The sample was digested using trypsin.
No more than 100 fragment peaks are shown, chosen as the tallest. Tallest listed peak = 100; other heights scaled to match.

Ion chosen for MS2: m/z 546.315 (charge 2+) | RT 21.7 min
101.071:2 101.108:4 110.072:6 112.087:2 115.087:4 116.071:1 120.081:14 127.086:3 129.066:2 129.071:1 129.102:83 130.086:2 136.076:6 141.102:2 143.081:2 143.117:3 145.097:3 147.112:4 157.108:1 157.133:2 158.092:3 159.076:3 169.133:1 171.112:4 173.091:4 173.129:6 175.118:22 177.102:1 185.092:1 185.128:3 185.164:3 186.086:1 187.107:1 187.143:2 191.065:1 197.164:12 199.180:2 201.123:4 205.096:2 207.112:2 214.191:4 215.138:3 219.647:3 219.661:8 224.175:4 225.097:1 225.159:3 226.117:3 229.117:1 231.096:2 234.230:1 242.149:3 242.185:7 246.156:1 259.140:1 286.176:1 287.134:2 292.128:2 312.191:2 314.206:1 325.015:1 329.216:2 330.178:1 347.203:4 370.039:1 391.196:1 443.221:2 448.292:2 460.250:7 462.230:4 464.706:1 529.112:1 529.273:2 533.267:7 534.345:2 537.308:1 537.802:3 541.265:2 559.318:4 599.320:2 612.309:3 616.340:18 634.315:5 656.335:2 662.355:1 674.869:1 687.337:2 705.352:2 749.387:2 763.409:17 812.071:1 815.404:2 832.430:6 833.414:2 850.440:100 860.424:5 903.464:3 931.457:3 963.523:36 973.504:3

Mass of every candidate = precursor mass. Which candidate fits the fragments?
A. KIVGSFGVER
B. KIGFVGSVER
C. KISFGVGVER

Which one? C, KISFGVGVER.

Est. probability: 0.99
Ion assignments:
y1	175.118
y4	460.250
y5	559.318
y6	616.340
y7	763.409
y8	850.440
y9	963.523
b2	242.185
b3	329.216
y1-H2O	157.108
y1-NH3	158.092
y2-NH3	287.134
y4-NH3	443.221
y8-H2O	832.430
y8-NH3	833.414
b2-H2O	224.175
b2-NH3	225.159
b3-NH3	312.191
a1	101.108
a2	214.191
prec-H2O++	537.308
prec-NH3++	537.802
int IS-CO	173.129
int FG-CO	177.102
int IS	201.123
int FG	205.096
int VE	229.117
int SFG	292.128
int SFGV	391.196
imm. R-NH3	112.087
imm. F	120.081